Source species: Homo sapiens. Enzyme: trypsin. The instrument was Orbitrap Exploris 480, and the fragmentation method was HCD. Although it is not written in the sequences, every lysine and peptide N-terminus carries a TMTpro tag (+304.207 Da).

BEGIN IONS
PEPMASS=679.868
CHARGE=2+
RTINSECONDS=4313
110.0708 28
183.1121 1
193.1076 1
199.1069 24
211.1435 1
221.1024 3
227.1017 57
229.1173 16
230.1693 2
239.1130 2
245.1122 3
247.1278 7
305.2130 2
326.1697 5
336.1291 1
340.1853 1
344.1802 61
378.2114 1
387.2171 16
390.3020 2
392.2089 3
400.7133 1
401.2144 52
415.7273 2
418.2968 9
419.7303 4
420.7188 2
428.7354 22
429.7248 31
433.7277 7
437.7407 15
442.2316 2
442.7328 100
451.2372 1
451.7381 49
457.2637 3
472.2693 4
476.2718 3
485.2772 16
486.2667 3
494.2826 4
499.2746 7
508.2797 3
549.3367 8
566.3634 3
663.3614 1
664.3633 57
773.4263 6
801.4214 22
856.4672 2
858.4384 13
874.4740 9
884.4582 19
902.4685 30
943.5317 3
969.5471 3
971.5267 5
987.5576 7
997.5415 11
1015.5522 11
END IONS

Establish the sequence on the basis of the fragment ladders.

Converting the precursor at m/z 679.868 (2+) to neutral mass gives 1357.721 Da.

y ladder (C-terminus first), start = water + proton (19.018):
y2 247.1278: +228.1100 = a gap that could be D + L/I, or E + V, or M + P
y3 344.1802: +97.0524 = P
y4 457.2637: +113.0835 = L/I
Mass difference, last y ion to MH+: 901.47 = a gap, left open

b series (read from the N-terminus; start 1.007, a proton):
b1 418.2968: +417.2895 = L/I with the terminal +304.21
b2 549.3367: +131.0399 = M
b3 664.3633: +115.0266 = D
b4 801.4214: +137.0581 = H
b5 902.4685: +101.0471 = T
b6 1015.5522: +113.0837 = L/I
What is left from the last b ion to MH+ less water: 325.17 = a gap, left open

Reading, N- to C-terminus: LMDHTLP<228.1100> (unresolved stretches are given as masses). L is written for L/I.

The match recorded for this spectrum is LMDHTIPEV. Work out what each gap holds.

Gap 228.1100 -> EV (228.111)
The peptide's calculated mass is 1357.724 Da.

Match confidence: secure
Fragment ions: imm(H) = 110.0708, int PE-28 = 199.1069, int IP = 211.1435, int HT-18 = 221.1024, int PE = 227.1017, y2-18 = 229.1173, int HT = 239.1130, y2 = 247.1278, whole tag = 305.2130, y3-18 = 326.1697, int IPE = 340.1853, y3 = 344.1802, a1 = 390.3020, b4-18^2 = 392.2089, b4^2 = 401.2144, b1 = 418.2968, b5-18^2 = 442.7328, b5^2 = 451.7381, y4 = 457.2637, b6-18^2 = 499.2746, b6^2 = 508.2797, b2 = 549.3367, b3 = 664.3633, a4 = 773.4263, b4 = 801.4214, a5 = 874.4740, b5-18 = 884.4582, b5 = 902.4685, a6 = 987.5576, b6-18 = 997.5415, b6 = 1015.5522